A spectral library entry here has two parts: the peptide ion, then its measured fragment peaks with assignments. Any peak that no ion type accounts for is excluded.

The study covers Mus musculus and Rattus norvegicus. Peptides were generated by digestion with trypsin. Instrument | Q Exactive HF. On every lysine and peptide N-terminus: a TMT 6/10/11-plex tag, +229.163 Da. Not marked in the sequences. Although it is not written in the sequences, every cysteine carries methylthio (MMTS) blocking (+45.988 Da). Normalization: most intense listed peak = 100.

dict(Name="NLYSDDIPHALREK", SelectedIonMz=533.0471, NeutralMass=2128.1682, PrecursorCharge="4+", productMz=[110.07,136.07,201.12,203.06,207.12,209.10,229.12,230.17,235.12,306.15,316.22,318.09,328.20,344.21,360.55,376.27,423.27,429.30,457.29,491.80,505.32,540.33,575.34,596.87,620.36,654.38,707.39,711.89,712.40,755.41,822.41,828.51,937.44], rel=[22,56,16,9,5,10,5,55,25,4,15,8,10,51,22,21,14,19,49,18,8,100,4,12,20,7,5,5,6,9,10,6,53], ann=["imm H","imm Y","int. DI-CO","int. SD","int. PH-CO","int. HA","int. DI","tag ion","int. PH","int. PHA","a1","int. SDD","y6³⁺","b1","y7³⁺","y1","y5²⁺","a2","b2","y6²⁺","y2","y7²⁺","int. PHALR","y8²⁺","b3","y9²⁺","b4","y10²⁺","y10²⁺+i","y11²⁺","b5","y5-NH3","b6"])
ID confidence: confident, 99%